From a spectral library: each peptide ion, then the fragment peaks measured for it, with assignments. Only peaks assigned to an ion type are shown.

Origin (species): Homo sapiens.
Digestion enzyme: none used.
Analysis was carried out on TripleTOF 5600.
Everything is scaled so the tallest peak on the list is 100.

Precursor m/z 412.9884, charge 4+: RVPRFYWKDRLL
239.15: 9% [b2-NH3], 401.28: 14% [y3], 410.23: 28% [b6++], 492.30: 13% [b4-NH3], 503.27: 15% [b7++], 509.33: 23% [b4]
516.31: 100% [y4], 644.41: 26% [y5], 1393.79: 7% [y10]
Chance of being right: 99%

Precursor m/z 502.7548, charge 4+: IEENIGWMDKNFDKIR
102.06: 14% [Imm-E], 120.08: 17% [Imm-F], 159.09: 55% [Imm-W], 200.14: 16% [y3-NH3++], 215.14: 64% [a2], 416.30: 50% [y3]
460.77: 15% [y7++], 486.22: 29% [b4], 518.28: 27% [y8++], 531.32: 29% [y4], 583.80: 51% [y9++], 589.29: 50% [y14+++]
632.31: 40% [y15+++], 676.85: 22% [y10++], 678.40: 36% [y5], 705.36: 100% [y11++], 761.91: 17% [y12++], 775.41: 13% [y6-NH3]
792.43: 73% [y6], 818.92: 17% [y13++], 920.53: 27% [y7], 1035.56: 16% [y8], 1166.62: 18% [y9], 1504.77: 16% [y12-H2O]
Chance of being right: 99%

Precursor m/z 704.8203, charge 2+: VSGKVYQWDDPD
231.10: 100% [y2], 346.12: 20% [y3], 354.21: 17% [b4-H2O], 372.23: 16% [b4], 417.14: 10% [int(WDD)], 443.14: 13% [y4-H2O]
471.30: 10% [b5], 634.34: 26% [b6], 647.22: 15% [y5], 762.40: 20% [b7], 948.51: 12% [b8], 1063.53: 18% [b9]
1178.55: 27% [b10], 1222.55: 9% [y10]
Chance of being right: 99%